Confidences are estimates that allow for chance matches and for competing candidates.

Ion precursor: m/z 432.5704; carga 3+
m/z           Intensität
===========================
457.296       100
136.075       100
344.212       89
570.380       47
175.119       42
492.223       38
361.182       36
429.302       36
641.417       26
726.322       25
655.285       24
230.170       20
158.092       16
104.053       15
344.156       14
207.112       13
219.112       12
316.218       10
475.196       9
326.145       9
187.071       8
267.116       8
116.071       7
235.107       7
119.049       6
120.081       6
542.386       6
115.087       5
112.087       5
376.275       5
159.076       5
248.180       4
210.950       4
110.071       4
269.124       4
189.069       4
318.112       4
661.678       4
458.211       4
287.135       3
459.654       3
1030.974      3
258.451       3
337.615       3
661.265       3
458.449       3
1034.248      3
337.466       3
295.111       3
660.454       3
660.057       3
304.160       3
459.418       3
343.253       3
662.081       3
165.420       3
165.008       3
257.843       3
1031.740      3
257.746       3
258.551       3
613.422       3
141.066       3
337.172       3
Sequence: [TMT6plex]-NLLAYMGER (99%)
Mods: a TMT 6/10/11-plex tag on the N-terminus | Calculated mass: 1294.6906 Da | Precursor error: -1.0 ppm | Explained intensity: 84% | Bonds covered: 8 of 8 | Protein match: UDP-glucuronosyltransferase 1A7 (Ugt1a7, Q6ZQM8) | Species: Mus musculus | Order not fixed by the main ion series: none
Labelled peaks: 175.119: y1 +R; 304.160: y2 +E; 361.182: y3 +G; 492.223: y4 +M; 655.285: y5 +Y; 726.322: y6 +A; 344.212: b1 +[TMT6plex]-N; 457.296: b2 +L; 570.380: b3 +L; 641.417: b4 +A; 158.092: y1-NH3; 287.135: y2-NH3; 344.156: y3-NH3; 475.196: y4-NH3; 316.218: a1; 429.302: a2; 542.386: a3; 613.422: a4; 159.076: int. GE-CO; 187.071: int. GE; 189.069: int. MG; 207.112: int. AY-CO; 235.107: int. AY; 267.116: int. YM-CO; 295.111: int. YM; 318.112: int. MGE; 104.053: imm. M; 112.087: imm. R-NH3; 136.075: imm. Y; 230.170: whole tag

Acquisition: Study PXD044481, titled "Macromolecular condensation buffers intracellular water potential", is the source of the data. Species sampled: Mus musculus. The sample: material: primary lung fibroblasts; tmt channels: control, hypoosmotic, hyperosmotic, low temperature, high temperature (duplicates) mixed in one run. The protease here was trypsin. Fragment spectra were generated by HCD and measured on Q Exactive.